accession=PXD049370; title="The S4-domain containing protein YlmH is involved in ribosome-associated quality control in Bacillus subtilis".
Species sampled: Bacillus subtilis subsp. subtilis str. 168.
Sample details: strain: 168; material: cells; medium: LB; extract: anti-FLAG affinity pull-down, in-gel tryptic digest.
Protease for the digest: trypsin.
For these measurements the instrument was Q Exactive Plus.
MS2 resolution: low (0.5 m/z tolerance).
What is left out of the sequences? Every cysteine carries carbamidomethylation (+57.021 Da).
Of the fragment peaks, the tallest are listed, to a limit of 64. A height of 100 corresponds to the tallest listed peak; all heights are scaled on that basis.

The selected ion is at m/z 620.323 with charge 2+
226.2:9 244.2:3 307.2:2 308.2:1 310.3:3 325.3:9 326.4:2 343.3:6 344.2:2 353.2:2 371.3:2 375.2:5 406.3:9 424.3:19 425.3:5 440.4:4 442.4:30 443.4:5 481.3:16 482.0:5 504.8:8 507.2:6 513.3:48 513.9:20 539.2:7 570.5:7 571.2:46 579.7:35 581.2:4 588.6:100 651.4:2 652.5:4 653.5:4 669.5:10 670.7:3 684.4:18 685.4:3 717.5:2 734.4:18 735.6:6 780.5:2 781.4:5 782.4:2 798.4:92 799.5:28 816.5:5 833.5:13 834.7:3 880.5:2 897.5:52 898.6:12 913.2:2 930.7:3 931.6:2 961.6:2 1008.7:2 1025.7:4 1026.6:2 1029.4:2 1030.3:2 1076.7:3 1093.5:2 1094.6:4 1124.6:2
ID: VDKVNIM[Oxidation]NYK 0.99
PTMs: oxidation on M7 | Chemical formula: C54H90N14O17S | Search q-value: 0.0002 | From protein: Large ribosomal subunit protein uL23 (rplW, P42924) | Protein's organism: Bacillus subtilis | Order not shown by the fragments: V1-D2
Fragment ions: 798.4 (y6), 897.5 (y7), 513.3 (y8(2+)), 571.2 (y4 or y9(2+)), 442.4 (b4), 424.3 (y3 or b4-18), 684.4 (y5), 898.6 (y7+i), 669.5 (b6), 325.3 (b3-18), 406.3 (y3-18), 343.3 (b3), 781.4 (y6-17), 443.4 (b4+i), 816.5 (b7), 1025.7 (y8), 652.5 (b6-17), 685.4 (y5+i), 670.7 (b6+i), 1076.7 (b9-17), 310.3 (y2), 780.5 (y6-18), 782.4 (y6-17+i), 1026.6 (y8+i), 1093.5 (b9), 651.4 (b6-18)